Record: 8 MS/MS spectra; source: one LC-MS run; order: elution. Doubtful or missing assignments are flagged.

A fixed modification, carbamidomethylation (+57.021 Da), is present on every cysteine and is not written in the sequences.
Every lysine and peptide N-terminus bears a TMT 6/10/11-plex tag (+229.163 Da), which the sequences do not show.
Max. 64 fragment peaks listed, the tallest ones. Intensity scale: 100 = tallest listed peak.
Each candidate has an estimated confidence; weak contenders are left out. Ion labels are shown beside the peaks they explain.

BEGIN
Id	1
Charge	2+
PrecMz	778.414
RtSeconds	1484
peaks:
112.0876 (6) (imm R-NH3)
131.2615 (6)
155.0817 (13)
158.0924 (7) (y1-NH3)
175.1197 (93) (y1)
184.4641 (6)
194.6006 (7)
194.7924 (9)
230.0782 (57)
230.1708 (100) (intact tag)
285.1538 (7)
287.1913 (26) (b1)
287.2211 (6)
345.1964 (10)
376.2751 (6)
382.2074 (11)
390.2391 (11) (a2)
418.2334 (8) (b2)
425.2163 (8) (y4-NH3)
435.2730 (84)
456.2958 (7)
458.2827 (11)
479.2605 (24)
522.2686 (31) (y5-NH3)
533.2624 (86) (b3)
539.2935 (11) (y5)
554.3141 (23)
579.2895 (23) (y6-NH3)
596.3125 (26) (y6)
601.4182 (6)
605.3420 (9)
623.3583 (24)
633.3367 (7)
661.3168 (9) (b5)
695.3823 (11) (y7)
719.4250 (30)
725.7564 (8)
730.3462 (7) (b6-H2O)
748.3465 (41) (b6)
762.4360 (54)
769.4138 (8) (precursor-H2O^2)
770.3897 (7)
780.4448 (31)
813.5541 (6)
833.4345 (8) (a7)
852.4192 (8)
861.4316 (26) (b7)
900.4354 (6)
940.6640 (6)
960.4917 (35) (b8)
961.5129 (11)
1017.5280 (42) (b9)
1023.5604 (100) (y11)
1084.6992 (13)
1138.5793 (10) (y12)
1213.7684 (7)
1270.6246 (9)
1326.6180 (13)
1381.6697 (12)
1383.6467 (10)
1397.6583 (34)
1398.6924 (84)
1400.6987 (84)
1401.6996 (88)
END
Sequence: GMDGASIVGPP[Oxidation]GPR
Certainty: likely, 70%
Runners-up: n/a

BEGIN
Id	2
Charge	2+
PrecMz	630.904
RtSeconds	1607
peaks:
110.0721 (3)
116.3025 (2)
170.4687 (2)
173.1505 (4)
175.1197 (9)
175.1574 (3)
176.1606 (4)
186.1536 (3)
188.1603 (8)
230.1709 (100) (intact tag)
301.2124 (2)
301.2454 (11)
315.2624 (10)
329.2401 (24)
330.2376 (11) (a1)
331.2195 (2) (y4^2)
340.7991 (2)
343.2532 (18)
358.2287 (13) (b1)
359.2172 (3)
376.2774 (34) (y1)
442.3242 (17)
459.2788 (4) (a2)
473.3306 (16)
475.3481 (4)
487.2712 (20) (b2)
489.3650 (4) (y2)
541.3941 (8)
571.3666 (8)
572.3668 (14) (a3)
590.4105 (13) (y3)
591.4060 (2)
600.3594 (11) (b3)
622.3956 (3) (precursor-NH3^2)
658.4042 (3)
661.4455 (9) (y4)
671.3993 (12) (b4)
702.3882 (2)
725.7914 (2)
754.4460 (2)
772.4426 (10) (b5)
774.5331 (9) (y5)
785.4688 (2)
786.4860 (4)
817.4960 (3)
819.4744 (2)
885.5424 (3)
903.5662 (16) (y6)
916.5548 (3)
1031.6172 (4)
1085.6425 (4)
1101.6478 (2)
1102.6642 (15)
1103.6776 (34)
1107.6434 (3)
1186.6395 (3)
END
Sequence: QELATLK
Certainty: confident, 99%
Runners-up: n/a
Matched intensity: 53%; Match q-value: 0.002

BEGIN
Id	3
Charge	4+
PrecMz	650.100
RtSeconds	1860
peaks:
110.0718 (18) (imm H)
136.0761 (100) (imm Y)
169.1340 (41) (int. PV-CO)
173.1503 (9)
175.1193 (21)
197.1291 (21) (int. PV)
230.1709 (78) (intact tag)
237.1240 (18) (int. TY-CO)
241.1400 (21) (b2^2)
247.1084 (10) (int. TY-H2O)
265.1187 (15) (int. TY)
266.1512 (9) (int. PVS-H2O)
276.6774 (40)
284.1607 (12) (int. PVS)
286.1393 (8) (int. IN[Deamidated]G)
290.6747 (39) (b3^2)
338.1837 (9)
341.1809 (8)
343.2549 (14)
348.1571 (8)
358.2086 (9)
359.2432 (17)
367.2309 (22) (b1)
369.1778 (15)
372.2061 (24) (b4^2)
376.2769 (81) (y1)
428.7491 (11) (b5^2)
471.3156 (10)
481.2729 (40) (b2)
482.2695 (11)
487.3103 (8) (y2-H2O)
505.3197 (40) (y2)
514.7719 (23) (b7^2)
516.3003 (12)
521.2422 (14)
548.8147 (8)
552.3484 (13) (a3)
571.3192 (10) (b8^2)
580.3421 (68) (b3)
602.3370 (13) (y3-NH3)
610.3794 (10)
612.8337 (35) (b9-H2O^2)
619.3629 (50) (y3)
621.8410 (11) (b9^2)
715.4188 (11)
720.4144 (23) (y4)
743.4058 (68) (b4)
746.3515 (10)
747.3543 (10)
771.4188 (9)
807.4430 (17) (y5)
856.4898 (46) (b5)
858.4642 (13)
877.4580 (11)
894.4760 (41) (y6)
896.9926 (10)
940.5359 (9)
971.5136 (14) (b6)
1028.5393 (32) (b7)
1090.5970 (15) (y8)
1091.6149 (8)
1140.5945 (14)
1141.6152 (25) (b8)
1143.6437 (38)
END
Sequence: HNVYIN[Deamidated]GITYTPVSSTNEK selected as M+1
Certainty: probable, 90%
Runners-up: n/a
Matched intensity: 76%

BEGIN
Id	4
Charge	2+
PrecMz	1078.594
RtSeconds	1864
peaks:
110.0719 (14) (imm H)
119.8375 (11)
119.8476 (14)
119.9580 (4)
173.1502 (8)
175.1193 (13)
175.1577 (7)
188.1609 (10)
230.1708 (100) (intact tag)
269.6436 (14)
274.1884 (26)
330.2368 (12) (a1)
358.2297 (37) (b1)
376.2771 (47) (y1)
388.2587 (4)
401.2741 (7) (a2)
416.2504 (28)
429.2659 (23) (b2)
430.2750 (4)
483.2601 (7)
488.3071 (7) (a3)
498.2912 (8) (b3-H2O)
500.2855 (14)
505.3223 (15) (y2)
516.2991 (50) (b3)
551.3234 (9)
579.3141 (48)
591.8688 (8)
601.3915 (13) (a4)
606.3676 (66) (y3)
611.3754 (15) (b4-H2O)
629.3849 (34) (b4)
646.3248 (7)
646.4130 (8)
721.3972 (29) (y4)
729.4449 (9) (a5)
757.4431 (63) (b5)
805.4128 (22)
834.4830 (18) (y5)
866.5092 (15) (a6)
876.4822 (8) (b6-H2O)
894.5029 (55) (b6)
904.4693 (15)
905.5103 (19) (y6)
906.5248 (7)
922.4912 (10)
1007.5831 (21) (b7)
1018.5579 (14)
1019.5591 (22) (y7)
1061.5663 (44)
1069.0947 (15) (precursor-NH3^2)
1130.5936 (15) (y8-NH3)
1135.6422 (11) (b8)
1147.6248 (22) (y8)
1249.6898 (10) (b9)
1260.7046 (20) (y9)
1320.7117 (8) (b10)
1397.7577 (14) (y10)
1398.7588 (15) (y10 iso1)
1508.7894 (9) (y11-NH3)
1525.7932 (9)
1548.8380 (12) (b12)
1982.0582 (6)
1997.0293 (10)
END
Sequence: QASIQHIQNAIDTEK selected as M+2
Certainty: probable, 90%
Runners-up: n/a
Matched intensity: 69%; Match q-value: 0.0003

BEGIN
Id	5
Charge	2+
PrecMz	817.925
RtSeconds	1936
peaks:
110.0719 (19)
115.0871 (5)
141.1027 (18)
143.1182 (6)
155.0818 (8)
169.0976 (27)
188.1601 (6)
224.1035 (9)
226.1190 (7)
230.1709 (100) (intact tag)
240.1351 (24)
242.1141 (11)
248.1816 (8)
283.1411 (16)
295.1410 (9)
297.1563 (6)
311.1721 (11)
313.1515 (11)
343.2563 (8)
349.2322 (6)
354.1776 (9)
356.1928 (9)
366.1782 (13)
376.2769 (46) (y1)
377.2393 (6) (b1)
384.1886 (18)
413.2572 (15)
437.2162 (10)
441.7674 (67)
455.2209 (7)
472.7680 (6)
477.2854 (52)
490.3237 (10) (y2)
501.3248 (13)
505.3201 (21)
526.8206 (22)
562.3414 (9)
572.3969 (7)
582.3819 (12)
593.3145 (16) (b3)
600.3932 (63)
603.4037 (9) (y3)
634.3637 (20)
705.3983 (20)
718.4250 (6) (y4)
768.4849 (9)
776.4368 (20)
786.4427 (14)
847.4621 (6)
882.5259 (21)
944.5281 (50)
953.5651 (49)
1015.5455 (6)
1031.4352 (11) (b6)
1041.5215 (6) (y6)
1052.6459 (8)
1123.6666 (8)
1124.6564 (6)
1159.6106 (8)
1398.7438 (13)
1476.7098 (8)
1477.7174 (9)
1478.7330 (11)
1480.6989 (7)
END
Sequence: FTDYCDLNK selected as M+1
Certainty: probable, 85%
Runners-up: n/a
Matched intensity: 20%; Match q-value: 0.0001

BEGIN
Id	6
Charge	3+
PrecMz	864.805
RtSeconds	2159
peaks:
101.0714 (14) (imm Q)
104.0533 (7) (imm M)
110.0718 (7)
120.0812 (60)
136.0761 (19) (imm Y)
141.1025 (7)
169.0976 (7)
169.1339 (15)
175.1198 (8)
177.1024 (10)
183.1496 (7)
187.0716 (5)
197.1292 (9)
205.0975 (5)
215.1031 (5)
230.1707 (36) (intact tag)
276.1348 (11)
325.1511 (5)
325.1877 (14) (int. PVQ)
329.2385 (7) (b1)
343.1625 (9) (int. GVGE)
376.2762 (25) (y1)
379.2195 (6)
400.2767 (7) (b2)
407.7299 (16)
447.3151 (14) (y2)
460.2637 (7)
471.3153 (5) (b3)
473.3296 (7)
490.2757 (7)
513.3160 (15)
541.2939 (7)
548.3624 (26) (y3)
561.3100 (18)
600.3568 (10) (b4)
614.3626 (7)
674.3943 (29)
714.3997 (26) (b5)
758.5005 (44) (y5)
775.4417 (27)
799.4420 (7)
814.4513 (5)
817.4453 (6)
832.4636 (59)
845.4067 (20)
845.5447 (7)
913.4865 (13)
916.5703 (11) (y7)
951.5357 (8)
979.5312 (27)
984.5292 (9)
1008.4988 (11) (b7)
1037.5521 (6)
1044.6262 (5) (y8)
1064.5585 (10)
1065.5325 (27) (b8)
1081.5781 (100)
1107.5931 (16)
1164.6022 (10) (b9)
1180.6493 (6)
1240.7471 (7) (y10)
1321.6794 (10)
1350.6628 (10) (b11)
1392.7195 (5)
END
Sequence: VAAENMYGVGEPVQASPITAK selected as M+2
Certainty: confident, 99%
Runners-up: n/a
Matched intensity: 36%; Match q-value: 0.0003

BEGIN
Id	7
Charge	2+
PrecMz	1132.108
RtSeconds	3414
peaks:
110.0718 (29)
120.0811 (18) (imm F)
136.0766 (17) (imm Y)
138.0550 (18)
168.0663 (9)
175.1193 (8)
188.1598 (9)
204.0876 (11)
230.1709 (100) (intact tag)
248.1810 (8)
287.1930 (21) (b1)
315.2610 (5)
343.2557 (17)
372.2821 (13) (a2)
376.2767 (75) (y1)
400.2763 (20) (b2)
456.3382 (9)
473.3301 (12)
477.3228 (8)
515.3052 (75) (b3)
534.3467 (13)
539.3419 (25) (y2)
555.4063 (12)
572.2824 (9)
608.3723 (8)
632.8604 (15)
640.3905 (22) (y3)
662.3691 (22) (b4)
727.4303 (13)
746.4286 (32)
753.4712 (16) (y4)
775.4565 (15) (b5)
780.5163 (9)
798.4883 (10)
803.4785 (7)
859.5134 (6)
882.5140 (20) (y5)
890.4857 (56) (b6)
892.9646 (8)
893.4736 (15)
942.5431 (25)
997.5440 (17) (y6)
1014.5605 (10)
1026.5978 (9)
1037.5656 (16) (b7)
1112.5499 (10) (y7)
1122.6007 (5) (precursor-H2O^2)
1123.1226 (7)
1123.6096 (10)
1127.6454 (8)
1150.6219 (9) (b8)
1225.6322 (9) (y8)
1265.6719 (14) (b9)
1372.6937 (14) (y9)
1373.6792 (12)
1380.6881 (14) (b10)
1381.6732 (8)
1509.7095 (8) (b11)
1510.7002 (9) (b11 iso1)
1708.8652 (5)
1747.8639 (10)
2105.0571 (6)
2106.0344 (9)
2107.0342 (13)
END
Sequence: GLDFLDFLDDELTYK selected as M+1
Certainty: confident, 99%
Runners-up: n/a
Matched intensity: 60%; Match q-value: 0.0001

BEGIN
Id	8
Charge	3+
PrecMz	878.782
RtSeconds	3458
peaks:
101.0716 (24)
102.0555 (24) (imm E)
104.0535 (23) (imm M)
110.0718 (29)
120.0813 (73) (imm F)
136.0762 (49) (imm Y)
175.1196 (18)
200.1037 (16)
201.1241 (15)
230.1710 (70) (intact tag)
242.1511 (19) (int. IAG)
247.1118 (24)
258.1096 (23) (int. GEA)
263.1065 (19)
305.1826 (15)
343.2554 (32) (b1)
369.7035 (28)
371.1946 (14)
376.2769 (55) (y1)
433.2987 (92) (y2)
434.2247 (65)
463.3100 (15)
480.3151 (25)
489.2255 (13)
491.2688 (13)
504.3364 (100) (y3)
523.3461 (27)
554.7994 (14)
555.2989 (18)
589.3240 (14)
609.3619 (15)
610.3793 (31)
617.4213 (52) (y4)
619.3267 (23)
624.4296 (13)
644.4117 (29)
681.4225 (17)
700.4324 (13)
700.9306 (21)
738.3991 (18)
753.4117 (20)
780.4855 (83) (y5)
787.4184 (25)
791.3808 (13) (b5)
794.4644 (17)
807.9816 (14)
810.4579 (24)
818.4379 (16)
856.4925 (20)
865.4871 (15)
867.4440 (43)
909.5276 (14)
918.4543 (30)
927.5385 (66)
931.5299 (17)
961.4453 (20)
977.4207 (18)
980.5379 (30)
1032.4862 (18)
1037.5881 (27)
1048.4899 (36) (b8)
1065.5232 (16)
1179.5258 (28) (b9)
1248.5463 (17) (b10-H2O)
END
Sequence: IM[Oxidation]N[Deamidated]GEADAMSLDGGFVYIAGK
Certainty: likely, 65%
Runners-up: IMN[Deamidated]GEADAM[Oxidation]SLDGGFVYIAGK (unlikely, 25%)
The site of the modification is ambiguous.

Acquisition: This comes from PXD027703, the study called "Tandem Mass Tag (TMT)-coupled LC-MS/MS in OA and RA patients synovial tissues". organism=Homo sapiens. Quantitative proteomics comparing synovial tissue from rheumatoid arthritis and osteoarthritis patients undergoing joint replacement. Patient samples were pooled into three groups per disease, TMT-labelled, combined into one multiplex and fractionated by high pH reversed phase; each run is one fraction of the mixed sample. Sample details: run type: fraction series; material: synovial tissue; mixed groups: rheumatoid arthritis pools and osteoarthritis pools; extract: high pH reversed-phase peptide fraction. Protein cleavage by trypsin. Note that the data were acquired on Q Exactive with HCD fragmentation.